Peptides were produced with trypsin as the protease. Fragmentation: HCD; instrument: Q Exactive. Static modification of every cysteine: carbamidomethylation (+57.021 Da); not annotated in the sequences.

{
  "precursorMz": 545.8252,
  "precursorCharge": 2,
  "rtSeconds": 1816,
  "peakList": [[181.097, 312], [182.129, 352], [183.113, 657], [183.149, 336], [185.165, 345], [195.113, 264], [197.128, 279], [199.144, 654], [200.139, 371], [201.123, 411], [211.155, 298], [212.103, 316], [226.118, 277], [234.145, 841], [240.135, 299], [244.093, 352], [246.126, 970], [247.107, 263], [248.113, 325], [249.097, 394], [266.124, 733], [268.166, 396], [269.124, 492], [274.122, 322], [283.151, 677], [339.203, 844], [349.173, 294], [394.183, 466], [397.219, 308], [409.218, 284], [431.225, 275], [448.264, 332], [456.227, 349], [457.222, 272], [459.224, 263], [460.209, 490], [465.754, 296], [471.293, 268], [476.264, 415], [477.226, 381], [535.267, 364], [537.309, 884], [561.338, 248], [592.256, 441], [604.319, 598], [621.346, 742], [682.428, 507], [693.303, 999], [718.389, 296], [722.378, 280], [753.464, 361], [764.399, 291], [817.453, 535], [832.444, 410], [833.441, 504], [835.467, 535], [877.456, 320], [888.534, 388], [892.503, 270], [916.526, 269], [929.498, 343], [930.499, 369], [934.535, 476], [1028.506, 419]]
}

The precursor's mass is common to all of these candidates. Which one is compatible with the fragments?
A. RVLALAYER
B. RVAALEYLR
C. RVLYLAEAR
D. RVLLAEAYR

Answer: D
Per candidate, the matched b and y ions number 4 for A, 3 for B, 4 for C and 7 for D.

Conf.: 99%
Peak identities: 409.218 (y3), 537.309 (prec-NH3++), 682.428 (b6), 722.378 (y6), 753.464 (b7), 817.453 (y7-H2O), 835.467 (y7), 888.534 (a8), 916.526 (b8), 934.535 (y8)